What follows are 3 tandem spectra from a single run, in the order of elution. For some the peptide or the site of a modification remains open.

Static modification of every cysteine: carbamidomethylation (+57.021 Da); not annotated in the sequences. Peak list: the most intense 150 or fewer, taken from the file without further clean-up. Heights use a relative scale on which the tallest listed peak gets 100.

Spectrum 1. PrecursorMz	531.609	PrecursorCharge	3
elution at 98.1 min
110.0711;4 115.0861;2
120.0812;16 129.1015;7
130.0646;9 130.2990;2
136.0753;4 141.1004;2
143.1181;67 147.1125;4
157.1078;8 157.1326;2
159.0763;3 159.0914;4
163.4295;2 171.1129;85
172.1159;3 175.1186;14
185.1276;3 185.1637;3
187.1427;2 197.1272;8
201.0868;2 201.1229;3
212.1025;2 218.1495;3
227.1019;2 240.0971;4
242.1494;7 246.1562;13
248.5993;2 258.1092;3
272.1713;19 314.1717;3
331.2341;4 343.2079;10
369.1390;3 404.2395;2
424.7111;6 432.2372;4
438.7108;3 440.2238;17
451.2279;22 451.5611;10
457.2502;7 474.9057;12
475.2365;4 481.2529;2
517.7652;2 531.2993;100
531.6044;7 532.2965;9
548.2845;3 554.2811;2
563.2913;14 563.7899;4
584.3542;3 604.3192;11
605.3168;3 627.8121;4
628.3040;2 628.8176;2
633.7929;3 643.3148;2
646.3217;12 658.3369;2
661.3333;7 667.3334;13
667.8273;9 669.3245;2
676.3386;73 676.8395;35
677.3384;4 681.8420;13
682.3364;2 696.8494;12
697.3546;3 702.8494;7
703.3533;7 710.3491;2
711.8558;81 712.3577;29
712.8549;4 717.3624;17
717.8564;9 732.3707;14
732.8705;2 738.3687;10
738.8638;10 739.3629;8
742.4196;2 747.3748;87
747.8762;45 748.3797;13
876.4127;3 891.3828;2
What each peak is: 175.1186 y_1, 246.1562 y_2, 343.2079 y_3, 457.2502 y_4, 604.3192 y_5, 627.8121 y_11++, 676.3386 y_12++, 451.2279 y_12+++, 711.8558 y_13++, 474.9057 y_13+++, 747.3748 y_14++, 171.1129 b_2, 242.1494 b_3, 876.4127 b_9, 157.1078 y_1-H2O, 440.2238 y_4-NH3, 667.3334 y_12-H2O++, 702.8494 y_13-H2O++, 738.3687 y_14-H2O++, 738.8638 y_14-NH3++, 143.1181 a_2, 531.6044 p+++, 157.1326 internal LA-CO, 185.1276 internal LA, 201.1229 internal SL, 212.1025 internal NP, 120.0812 imm. F, 172.1159 b_2 isotope, 451.5611 y_12+++ isotope, 475.2365 y_13+++ isotope, 605.3168 y_5 isotope, 676.8395 y_12++ isotope, 677.3384 y_12++ 2nd isotope, 703.3533 y_13-H2O++ isotope, 712.3577 y_13++ isotope, 712.8549 y_13++ 2nd isotope, 739.3629 y_14-NH3++ isotope, 747.8762 y_14++ isotope, 748.3797 y_14++ 2nd isotope
Plausible peptides:
  VAAPESLAVLFNPAR plus a calcium ion in place of two protons (+37.947 Da), site not determined (90%)

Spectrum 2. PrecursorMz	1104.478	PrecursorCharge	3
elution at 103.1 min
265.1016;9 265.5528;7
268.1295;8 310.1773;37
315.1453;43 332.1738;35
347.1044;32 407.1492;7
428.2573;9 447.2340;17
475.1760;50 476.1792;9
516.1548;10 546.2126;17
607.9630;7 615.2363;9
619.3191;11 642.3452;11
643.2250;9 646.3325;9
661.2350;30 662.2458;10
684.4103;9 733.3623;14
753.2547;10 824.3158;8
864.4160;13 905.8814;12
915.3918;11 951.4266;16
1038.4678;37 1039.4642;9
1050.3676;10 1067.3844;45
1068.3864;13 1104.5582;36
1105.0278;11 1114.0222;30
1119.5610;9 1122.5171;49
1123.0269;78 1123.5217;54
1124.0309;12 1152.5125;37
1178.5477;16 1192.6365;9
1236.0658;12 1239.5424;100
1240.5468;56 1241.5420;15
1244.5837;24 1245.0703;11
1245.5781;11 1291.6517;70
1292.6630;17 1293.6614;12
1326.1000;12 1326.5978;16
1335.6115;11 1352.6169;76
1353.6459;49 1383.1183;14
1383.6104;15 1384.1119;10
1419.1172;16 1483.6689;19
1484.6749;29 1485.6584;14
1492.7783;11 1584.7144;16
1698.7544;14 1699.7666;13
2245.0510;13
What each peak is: 310.1773 y_2, 447.2340 y_3, 619.3191 y_5, 733.3623 y_6, 951.4266 y_8, 1038.4678 y_9, 1152.5125 y_10, 1239.5424 y_11, 1352.6169 y_12, 1483.6689 y_13, 1584.7144 y_14, 1698.7544 y_15, 1122.5171 y_20++, 1383.1183 y_24++, 315.1453 b_3, 475.1760 b_4, 546.2126 b_5, 661.2350 b_6, 1067.3844 b_9, 1335.6115 y_12-NH3, 1114.0222 y_20-NH3++, 1178.5477 y_21-NH3++, 643.2250 b_6-H2O, 1050.3676 b_9-NH3, 347.1044 internal CAD, 476.1792 b_4 isotope, 1039.4642 y_9 isotope, 1068.3864 b_9 isotope, 1123.0269 y_20++ isotope, 1123.5217 y_20++ 2nd isotope, 1124.0309 y_20++ 3rd isotope, 1240.5468 y_11 isotope, 1241.5420 y_11 2nd isotope, 1383.6104 y_24++ isotope, 1384.1119 y_24++ 2nd isotope, 1484.6749 y_13 isotope, 1699.7666 y_15 isotope
Plausible peptides:
  AGWCADYNEPTSFLNTMLSNSSMNTAHYK with an M+1 precursor (80%)

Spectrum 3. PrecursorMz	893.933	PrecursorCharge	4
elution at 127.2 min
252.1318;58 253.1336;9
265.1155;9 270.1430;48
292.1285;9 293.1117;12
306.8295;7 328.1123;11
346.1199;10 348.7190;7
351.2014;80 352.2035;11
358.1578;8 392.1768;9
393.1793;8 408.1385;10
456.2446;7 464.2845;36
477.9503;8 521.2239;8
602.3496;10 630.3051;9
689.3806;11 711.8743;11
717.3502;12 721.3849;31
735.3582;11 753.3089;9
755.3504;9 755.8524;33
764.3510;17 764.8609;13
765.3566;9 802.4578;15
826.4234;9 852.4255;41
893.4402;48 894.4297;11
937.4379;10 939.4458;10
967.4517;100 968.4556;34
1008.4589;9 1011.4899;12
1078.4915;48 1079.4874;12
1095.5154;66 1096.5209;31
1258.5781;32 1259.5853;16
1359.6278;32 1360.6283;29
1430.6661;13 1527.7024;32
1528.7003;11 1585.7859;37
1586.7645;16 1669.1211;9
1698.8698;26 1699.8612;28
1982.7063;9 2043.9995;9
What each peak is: 351.2014 y_3, 464.2845 y_4, 721.3849 y_6, 852.4255 y_7, 967.4517 y_8, 1095.5154 y_9, 1258.5781 y_10, 1359.6278 y_11, 1430.6661 y_12, 1527.7024 y_13, 764.3510 y_13++, 392.1768 b_3, 521.2239 b_4, 735.3582 b_6, 937.4379 b_8, 1008.4589 b_9, 1585.7859 b_14, 1698.8698 b_15, 2043.9995 b_18, 1078.4915 y_9-NH3, 755.3504 y_13-H2O++, 755.8524 y_13-NH3++, 717.3502 b_6-H2O, 252.1318 internal TPA-H2O, 265.1155 internal TY, 270.1430 internal TPA, 292.1285 internal YQ, 293.1117 internal YE, 358.1578 internal IED, 408.1385 internal DYE, 253.1336 internal TPA-H2O isotope, 352.2035 y_3 isotope, 968.4556 y_8 isotope, 1079.4874 y_9-NH3 isotope, 1096.5209 y_9 isotope, 1259.5853 y_10 isotope, 1360.6283 y_11 isotope, 1528.7003 y_13 isotope, 1699.8612 b_15 isotope
Plausible peptides:
  LDYETLMAALLHDVIEDTPATYQDMEQLFGK with an M+2 precursor (99%)
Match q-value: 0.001

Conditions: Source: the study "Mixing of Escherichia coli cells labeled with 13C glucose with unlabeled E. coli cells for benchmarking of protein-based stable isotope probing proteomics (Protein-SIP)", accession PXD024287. Material from Escherichia coli was analysed. Benchmark for protein-based stable isotope probing (Protein-SIP) algorithms. Escherichia coli was grown to near-complete labeling on M9 glucose in which 1% or 10% of the glucose was single-carbon (13C2) or fully labeled (13C1-6) 13C glucose, in triplicate cultures. Labeled cells were then mixed with unlabeled cells at fixed ratios (50% to 99% unlabeled) to test quantification of partial labeling. Sample conditions: strain: K-12; material: cell pellet; medium: M9 minimal medium with glucose. The protease used was trypsin. Spectra were recorded on Q Exactive Plus using HCD fragmentation.